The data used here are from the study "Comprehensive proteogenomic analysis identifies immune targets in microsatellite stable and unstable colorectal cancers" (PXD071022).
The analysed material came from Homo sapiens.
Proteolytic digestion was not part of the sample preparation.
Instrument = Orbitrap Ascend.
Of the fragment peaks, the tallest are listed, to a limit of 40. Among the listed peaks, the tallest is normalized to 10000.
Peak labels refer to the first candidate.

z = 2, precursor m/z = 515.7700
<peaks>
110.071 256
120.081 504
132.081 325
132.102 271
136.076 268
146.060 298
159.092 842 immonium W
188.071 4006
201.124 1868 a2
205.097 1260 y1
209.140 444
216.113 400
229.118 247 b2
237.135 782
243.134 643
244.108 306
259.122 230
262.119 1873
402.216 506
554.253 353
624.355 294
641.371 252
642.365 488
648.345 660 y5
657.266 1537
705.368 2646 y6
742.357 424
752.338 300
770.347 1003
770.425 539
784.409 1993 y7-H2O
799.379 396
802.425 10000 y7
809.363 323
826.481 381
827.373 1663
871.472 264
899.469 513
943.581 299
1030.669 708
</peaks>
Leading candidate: DIPGTVRSW - 99%
Modified residues: none | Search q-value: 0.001 | Source protein: Intermembrane lipid transfer protein VPS13B (VPS13B, Q7Z7G8) | Location: 1095-1103 | Protein's organism: Homo sapiens | Precursor neutral mass: 1029.525 Da | Order not shown by the fragments: D1-I2, T5-S8
Apparently also in the isolation window: HVTSECLGW (2+, m/z 516.23): b2 (237.135); y2 (262.119); b5 (554.253); b6 (657.266); b7 (770.347); b8 (827.373)